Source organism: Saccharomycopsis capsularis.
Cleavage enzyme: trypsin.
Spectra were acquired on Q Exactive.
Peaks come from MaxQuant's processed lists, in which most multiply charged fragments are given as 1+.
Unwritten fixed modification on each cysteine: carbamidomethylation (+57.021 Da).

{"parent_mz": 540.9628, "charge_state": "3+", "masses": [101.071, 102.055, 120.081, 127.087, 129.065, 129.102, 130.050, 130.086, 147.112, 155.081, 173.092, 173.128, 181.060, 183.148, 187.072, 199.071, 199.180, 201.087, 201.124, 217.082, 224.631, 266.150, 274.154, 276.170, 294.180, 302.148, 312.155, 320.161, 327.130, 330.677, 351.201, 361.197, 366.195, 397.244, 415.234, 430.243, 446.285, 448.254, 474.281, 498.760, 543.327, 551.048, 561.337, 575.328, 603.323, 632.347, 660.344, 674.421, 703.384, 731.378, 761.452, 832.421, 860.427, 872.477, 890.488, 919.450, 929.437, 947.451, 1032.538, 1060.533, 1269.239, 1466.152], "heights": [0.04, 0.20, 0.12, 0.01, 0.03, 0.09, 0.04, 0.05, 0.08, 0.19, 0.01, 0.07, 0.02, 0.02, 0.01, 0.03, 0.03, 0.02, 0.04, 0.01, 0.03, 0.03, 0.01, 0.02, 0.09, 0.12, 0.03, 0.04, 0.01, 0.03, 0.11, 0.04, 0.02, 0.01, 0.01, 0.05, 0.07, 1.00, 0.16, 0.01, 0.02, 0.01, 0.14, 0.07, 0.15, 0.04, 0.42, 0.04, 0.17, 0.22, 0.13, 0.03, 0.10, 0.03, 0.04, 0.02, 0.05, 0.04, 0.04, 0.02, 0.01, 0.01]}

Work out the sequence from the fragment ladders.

Precursor at m/z 540.9628 and 3+, hence neutral mass 1619.867 Da.

y fragments, read from the C-terminus, starting with one water and one proton (19.018):
y1 147.112: +128.094 = K
y2 294.180: +147.068 = F
y3 351.201: +57.021 = G
y4 448.254: +97.053 = P
y5 561.337: +113.083 = L/I
y6 674.421: +113.084 = L/I
y7 761.452: +87.031 = S
y8 890.488: +129.036 = E
The whole peptide (MH+) lies 730.39 above the last y ion, matching a gap, left open

b ions, from the N-terminus, starting at a proton (1.007):
b? 361.197: +360.190 = a gap, left open
b? 474.281: +113.084 = L/I
b? 603.323: +129.042 = E
b? 660.344: +57.021 = G
b? 731.378: +71.034 = A
b? 860.427: +129.049 = E
b? 947.451: +87.024 = S
b? 1060.533: +113.082 = L/I

Combined: <360.190>LEGAESLLPGFK. These steps give only the mass of each gap. Mass does not tell L from I, so L stands for either.

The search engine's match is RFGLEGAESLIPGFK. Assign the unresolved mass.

The gap of 360.190 is RFG, calculated 360.191.
The whole peptide comes to 1619.867 Da, against 1619.867 measured.

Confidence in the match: 99%
Peak annotations: 101.071 is int. GA-CO, 102.055 is immonium E, 120.081 is immonium F, 127.087 is int. PG-CO, 129.065 is int. GA, 129.102 is y1-H2O, 130.086 is y1-NH3, 147.112 is y1, 155.081 is int. PG, 173.092 is int. AE-CO, 173.128 is int. SL-CO, 187.072 is int. EG, 199.071 is int. ES-H2O, 201.087 is int. AE, 201.124 is int. SL, 217.082 is int. ES, 224.631 is y4(2+), 276.170 is y2-H2O, 294.180 is y2, 302.148 is int. PGF, 330.677 is b6(2+), 351.201 is y3, 361.197 is b3, 366.195 is b7(2+), 415.234 is int. IPGF, 430.243 is y4-H2O, 446.285 is a4, 448.254 is y4, 474.281 is b4, 561.337 is y5, 575.328 is a5, 603.323 is b5, 632.347 is a6, 660.344 is b6, 674.421 is y6, 703.384 is a7, 731.378 is b7, 761.452 is y7, 860.427 is b8, 872.477 is y8-H2O, 890.488 is y8, 929.437 is b9-H2O, 947.451 is b9, 1032.538 is a10, 1060.533 is b10